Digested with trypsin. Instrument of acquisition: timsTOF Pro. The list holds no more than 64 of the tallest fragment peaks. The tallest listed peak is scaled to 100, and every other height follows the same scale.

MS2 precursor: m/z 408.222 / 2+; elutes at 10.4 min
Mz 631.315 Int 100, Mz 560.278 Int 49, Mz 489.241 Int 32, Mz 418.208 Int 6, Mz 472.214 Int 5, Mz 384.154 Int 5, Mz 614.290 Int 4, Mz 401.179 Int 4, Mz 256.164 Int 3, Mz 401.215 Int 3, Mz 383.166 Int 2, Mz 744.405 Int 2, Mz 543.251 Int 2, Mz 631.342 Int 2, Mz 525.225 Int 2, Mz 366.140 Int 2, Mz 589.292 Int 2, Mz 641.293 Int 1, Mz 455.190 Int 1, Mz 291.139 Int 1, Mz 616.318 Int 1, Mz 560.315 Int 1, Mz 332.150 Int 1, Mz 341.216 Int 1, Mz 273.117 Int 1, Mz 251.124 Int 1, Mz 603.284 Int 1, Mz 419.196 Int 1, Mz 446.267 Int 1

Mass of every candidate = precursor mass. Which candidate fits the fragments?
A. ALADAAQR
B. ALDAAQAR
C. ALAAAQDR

Answer: C
Matched fragment ions of the b and y series: 4 for A, 2 for B and 6 for C.

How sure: 0.99
Fragment annotation: 418.208: y3 +QDR, 489.241: y4 +A, 560.278: y5 +A, 631.315: y6 +A, 744.405: y7 +L, 256.164: b3 +ALA, 273.117: y2-NH3, 401.179: y3-NH3, 472.214: y4-NH3, 543.251: y5-NH3, 614.290: y6-NH3